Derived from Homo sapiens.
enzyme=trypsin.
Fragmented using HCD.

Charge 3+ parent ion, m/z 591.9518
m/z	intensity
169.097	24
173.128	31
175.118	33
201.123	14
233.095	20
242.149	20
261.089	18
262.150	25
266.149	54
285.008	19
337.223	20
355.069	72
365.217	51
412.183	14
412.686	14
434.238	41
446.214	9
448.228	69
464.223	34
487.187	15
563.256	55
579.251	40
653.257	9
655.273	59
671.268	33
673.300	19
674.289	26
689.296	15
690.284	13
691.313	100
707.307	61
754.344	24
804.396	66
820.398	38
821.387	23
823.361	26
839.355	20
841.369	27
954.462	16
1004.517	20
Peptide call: M[Oxidation]EEPPAVSLLQDWSR
ID confidence: 90%
Close rivals: MEEPPAVSLLQDW[Oxidation]SR (prob. 5%)
These differ only in where the modification sits.
Formula: C77H120N20O26S; Monoisotopic mass: 1772.8403 Da; Precursor mass error: -3.8 ppm; Bond coverage: 8 of 14; Source protein: Spindlin interactor and repressor of chromatin-binding protein (SPINDOC, Q9BUA3); Organism: Homo sapiens; Neutral mass: 1772.834 Da
Peak annotations under the best match: 175.118 = y1; 262.150 = y2; 266.149 = PPA internal; 365.217 = PPAV internal; 448.228 = y3; 563.256 = y4; 653.257 = b6-H2O; 671.268 = b6; 673.300 = y5-H2O; 674.289 = y5-NH3; 691.313 = y5; 804.396 = y6; 839.355 = b8-H2O; 1004.517 = y8